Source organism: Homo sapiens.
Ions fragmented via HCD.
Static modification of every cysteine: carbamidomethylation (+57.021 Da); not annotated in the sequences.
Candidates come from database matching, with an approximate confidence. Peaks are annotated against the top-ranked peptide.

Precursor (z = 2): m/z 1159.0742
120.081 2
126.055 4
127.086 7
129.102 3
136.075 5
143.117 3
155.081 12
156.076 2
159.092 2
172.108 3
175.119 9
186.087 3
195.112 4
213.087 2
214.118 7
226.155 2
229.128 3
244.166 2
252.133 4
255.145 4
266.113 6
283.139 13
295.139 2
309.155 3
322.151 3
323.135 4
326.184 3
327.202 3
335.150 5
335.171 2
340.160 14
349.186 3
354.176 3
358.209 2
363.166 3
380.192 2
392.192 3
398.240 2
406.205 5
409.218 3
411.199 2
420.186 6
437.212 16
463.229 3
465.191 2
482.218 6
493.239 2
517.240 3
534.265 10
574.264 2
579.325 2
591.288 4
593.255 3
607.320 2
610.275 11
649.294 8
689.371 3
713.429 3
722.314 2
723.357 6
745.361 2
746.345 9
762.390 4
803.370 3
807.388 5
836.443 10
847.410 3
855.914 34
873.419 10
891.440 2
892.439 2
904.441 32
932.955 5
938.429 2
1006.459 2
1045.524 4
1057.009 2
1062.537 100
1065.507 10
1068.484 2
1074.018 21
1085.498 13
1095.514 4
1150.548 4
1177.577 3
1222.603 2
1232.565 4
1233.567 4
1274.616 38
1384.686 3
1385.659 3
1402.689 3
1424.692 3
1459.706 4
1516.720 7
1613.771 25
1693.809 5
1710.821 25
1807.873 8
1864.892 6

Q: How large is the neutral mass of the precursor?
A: (m/z − 1.00728) × 2 = 2316.134 Da.

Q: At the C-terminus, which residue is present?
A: Arginine (R).

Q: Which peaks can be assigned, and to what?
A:
- 175.119: y1
- 335.150: y2
- 482.218: y3
- 610.275: y4
- 723.357: y5
- 836.443: y6
- 1062.537: y8
- 1274.616: y10
- 1459.706: y12
- 1516.720: y13
- 1613.771: y14
- 807.388: y14^2
- 1710.821: y15
- 855.914: y15^2
- 1807.873: y16
- 904.441: y16^2
- 1864.892: y17
- 932.955: y17^2
- 1074.018: y20^2
- 607.320: b7
- 465.191: y3-NH3
- 593.255: y4-NH3
- 1385.659: y11-NH3
- 1693.809: y15-NH3
- 847.410: y15-NH3^2
- 1065.507: y20-NH3^2
- 493.239: b6-NH3
- 143.117: a2
- 579.325: a7
- 1150.548: prec-NH3^2
- 127.086: int PG-CO
- 155.081: int PG
- 186.087: int GQ
- 195.112: int PP
- 213.087: int PD
- 252.133: int GPP
- 283.139: int PGQ
- 309.155: int PPGG
- 340.160: int PGQG
- 349.186: int GPPP
- 380.192: int QGPP
- 406.205: int PPPGG
- 437.212: int PGQGP
- 534.265: int PGQGPP
- 120.081: Imm-F

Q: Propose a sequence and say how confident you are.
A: AVPGQGPPPGGQPDPELLQFCR [0.99]

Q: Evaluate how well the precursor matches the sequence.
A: A theoretical m/z of 1159.0733 puts the error at +0.8 ppm.

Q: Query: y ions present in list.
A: y1, y2, y3, y4, y5, y6, y8, y10, y12, y13, y14, y15, y16, y17 and y20.